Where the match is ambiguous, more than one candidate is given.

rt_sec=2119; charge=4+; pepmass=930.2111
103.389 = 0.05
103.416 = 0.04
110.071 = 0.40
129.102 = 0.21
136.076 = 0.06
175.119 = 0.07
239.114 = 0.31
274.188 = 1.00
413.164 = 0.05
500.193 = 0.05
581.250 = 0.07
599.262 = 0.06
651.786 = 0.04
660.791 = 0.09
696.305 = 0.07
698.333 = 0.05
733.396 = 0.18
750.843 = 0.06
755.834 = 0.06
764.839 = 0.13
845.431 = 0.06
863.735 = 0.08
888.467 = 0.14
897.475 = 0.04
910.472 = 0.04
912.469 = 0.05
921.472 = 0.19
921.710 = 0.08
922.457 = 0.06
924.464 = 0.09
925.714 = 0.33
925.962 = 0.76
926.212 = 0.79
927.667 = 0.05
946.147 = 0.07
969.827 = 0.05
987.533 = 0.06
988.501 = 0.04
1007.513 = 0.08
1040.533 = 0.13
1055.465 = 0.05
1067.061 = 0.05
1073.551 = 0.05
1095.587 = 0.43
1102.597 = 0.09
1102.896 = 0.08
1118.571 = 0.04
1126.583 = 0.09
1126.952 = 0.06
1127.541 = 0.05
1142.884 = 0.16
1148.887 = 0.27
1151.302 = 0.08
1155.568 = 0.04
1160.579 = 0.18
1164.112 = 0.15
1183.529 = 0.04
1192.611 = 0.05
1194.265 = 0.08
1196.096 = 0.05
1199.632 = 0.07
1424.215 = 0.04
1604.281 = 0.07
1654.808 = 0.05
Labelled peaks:
110.071 imm H
175.119 y1
239.114 b2
274.188 y2
413.164 b4
500.193 b5
581.250 b6-H2O
599.262 b6
651.786 b14-H2O^2
660.791 b14^2
696.305 b15^2
698.333 b7
733.396 y12^2
755.834 b16-H2O^2
764.839 b16^2
888.467 y24^3
925.714 p-H2O^4
925.962 p-NH3^4
926.212 p-NH3^4+i
1007.513 y28^3
1040.533 y29^3
1055.465 b11
1073.551 y30^3
1095.587 y19^2
1148.887 b33^3
1160.579 y33^3
1164.112 y20^2
1183.529 b13
1194.265 y34^3
1199.632 y21^2
Sequence: HTCASVVNAGDGAHAHPSQALLDSFTIREVFPDVR
Estimated confidence: fairly high
Other possibilities: nothing close
Modifications: none; Monoisotopic mass: 3716.8118 Da; Mass error: +0.9 ppm; Bonds covered: 14 of 34; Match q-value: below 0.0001; From protein: Aspartate carbamoyltransferase catalytic subunit (pyrB, B2ULR3); Location: 121-155; Taxon: Akkermansia muciniphila; Precursor neutral mass: 3716.815 Da; Stretches of unproven order: C3-A4, N8-D11, G12-A13, P17-D23, S24-D33

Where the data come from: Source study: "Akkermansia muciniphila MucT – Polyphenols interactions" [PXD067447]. Sample: Akkermansia muciniphila ATCC BAA-835. Recorded for this sample: strain: MucT (ATCC BAA-835); material: cells; medium: basal medium; treatment: vehicle control; time: 21 h. The digest was prepared with trypsin. Setup: Orbitrap Exploris 480, HCD.